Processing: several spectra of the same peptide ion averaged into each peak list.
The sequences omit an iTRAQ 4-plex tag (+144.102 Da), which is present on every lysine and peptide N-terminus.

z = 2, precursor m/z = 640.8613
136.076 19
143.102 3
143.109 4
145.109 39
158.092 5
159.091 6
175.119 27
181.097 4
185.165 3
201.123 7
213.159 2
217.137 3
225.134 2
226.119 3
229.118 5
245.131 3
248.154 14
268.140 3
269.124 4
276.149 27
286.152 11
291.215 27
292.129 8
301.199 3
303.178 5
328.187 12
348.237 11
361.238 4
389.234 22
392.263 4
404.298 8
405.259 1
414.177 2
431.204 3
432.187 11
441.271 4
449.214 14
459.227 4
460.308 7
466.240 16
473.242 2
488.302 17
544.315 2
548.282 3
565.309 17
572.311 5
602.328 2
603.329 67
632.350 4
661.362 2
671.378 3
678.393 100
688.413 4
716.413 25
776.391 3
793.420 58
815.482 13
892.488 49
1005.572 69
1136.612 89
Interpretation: MLVDLVYQR (very high, 99%)
PTMs: only the fixed ones; Elemental formula: C55[13C]3H97N14[15N]O15S; Matched intensity: 76%; Backbone bonds with an ion: 8 of 8; Residues the ladder does not order: none
Matched peaks: 136.076 [immonium Y] | 145.109 [tag ion] | 158.092 [y1-NH3] | 175.119 [y1] | 185.165 [int. LV-CO] | 201.123 [int. DL-CO] | 213.159 [int. LV] | 229.118 [int. DL] | 248.154 [a1] | 276.149 [b1] | 286.152 [y2-NH3] | 292.129 [int. YQ] | 303.178 [y2] | 328.187 [int. LVD] | 361.238 [a2] | 389.234 [b2] | 441.271 [int. LVDL] | 449.214 [y3-NH3] | 460.308 [a3] | 466.240 [y3] | 488.302 [b3] | 548.282 [y4-NH3] | 565.309 [y4] | 603.329 [b4] | 632.350 [p-NH3++] | 661.362 [y5-NH3] | 678.393 [y5] | 688.413 [a5] | 716.413 [b5] | 776.391 [y6-NH3] | 793.420 [y6] | 815.482 [b6] | 892.488 [y7] | 1005.572 [y8]

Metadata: Taxon: Plasmodium falciparum. The technique used to fragment the peptides was HCD.